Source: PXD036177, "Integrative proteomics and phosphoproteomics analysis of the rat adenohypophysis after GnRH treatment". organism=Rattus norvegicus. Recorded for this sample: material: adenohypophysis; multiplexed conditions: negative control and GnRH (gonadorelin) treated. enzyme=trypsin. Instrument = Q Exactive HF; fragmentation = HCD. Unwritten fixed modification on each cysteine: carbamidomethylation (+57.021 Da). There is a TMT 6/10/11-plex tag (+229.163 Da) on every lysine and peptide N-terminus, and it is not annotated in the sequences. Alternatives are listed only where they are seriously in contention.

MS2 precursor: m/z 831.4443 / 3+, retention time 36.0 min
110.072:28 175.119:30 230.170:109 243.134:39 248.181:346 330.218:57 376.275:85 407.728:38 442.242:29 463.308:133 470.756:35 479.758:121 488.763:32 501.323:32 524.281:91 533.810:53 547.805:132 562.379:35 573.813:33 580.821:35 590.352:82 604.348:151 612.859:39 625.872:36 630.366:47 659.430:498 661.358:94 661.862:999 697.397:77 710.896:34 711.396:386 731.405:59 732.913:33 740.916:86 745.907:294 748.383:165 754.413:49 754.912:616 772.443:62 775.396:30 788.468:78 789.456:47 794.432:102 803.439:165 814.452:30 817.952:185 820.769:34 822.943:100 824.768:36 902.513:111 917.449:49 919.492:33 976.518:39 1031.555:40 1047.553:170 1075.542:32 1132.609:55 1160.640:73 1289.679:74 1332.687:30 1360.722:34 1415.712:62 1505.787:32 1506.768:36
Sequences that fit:
1. TAVETTSGALEATENEPVSK: 99%
Mods: only the fixed ones; Calculated monoisotopic mass: 2491.3059 Da; Mass error: +2.1 ppm; Observed mass: 2491.311 Da
Fragment matches: cleaved tag (230.170), y4^2 (330.218), y1 (376.275), y2 (463.308), b3 (501.323), y3 (562.379), b4 (630.366), y4 (659.430), b5 (731.405), y5 (788.468), b6-18 (814.452), y6 (902.513), b7 (919.492), b8 (976.518), y7 (1031.555), b9 (1047.553), y8 (1132.609), b10 (1160.640), b11 (1289.679), y10 (1332.687), b12 (1360.722)